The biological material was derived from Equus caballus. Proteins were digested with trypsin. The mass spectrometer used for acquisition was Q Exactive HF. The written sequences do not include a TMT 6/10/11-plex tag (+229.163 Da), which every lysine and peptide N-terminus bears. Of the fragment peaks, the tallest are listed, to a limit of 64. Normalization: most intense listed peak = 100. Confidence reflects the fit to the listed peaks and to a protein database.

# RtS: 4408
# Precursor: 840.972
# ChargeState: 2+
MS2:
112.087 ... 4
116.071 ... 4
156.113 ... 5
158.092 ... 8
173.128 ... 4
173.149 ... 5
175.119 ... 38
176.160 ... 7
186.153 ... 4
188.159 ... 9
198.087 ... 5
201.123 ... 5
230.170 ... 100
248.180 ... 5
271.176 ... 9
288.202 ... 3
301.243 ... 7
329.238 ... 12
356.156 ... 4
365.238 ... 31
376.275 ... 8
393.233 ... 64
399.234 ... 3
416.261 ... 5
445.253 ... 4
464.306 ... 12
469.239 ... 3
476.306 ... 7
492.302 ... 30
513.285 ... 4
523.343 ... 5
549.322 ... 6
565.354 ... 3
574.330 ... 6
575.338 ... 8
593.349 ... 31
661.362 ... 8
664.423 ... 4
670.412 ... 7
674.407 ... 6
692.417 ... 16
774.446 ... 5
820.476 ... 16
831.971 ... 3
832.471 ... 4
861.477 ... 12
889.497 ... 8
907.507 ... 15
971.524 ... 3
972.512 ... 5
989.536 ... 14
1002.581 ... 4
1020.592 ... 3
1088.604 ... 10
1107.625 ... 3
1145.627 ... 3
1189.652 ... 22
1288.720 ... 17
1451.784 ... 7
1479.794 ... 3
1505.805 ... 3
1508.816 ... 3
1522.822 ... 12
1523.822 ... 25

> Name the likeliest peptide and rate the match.
YVTVQSISGTGALR 0.99

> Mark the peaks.
112.09 [R-NH3 immonium], 158.09 [y1-NH3], 173.13 [internal VT-CO], 175.12 [y1], 201.12 [internal VT], 230.17 [intact tag], 271.18 [y2-NH3], 288.20 [y2], 365.24 [a1], 393.23 [b1], 399.23 [y4-NH3], 416.26 [y4], 464.31 [a2], 492.30 [b2], 565.35 [a3], 574.33 [y6], 575.34 [b3-H2O], 593.35 [b3], 661.36 [y7], 664.42 [a4], 674.41 [b4-H2O], 692.42 [b4], 774.45 [y8], 820.48 [b5], 831.97 [p-H2O^2], 832.47 [p-NH3^2], 861.48 [y9], 889.50 [b6-H2O], 907.51 [b6], 971.52 [y10-H2O], 972.51 [y10-NH3], 989.54 [y10], 1002.58 [b7-H2O], 1020.59 [b7], 1088.60 [y11], 1107.63 [b8], 1189.65 [y12], 1288.72 [y13]